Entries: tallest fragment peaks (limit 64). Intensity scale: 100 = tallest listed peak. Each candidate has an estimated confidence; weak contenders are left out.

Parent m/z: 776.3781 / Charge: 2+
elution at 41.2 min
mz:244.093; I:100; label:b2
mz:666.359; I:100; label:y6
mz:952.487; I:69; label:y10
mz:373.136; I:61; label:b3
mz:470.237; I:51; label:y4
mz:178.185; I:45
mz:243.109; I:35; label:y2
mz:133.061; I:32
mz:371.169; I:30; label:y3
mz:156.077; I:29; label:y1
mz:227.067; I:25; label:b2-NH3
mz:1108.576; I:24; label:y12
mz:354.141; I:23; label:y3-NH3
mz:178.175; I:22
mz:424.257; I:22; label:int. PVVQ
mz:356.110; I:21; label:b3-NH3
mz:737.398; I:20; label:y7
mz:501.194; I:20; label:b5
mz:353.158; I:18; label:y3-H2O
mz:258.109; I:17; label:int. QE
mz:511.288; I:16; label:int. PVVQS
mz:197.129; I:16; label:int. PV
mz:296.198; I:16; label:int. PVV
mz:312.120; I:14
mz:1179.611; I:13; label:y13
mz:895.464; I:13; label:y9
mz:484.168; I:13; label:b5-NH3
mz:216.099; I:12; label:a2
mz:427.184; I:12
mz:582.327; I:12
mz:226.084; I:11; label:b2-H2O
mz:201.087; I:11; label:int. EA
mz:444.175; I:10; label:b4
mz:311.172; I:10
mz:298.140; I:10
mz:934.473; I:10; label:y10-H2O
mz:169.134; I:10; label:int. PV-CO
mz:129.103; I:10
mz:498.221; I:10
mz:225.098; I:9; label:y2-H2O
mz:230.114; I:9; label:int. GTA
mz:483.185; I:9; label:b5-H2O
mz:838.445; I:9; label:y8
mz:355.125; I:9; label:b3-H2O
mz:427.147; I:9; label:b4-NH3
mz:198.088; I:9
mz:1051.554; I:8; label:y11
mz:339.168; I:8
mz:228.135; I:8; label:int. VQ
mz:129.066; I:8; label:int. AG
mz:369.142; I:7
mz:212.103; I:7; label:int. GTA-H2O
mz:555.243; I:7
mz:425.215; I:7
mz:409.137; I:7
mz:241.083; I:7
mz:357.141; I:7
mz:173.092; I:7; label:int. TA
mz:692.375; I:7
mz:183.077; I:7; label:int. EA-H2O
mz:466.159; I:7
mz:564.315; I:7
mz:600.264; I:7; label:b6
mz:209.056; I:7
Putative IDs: {"DQEAGVGGTAPVVQSH": "firm"}
Modifications: none
Formula: C64H102N20O25
Error: +5.9 ppm
Explained intensity: 78%
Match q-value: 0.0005
Protein match: Centrosomal protein of 170 kDa protein B (Cep170b, Q80U49)
Location: 251-266
Taxon: Mus musculus
Termini: one end was not made by the enzyme

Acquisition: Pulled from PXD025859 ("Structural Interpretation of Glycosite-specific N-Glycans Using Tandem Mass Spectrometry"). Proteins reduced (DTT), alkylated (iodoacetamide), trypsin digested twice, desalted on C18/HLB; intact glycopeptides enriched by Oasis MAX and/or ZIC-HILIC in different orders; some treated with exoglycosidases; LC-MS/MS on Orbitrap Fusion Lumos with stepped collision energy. Cleaved with trypsin. Tandem mass spectra were obtained on Orbitrap Fusion Lumos by means of HCD fragmentation.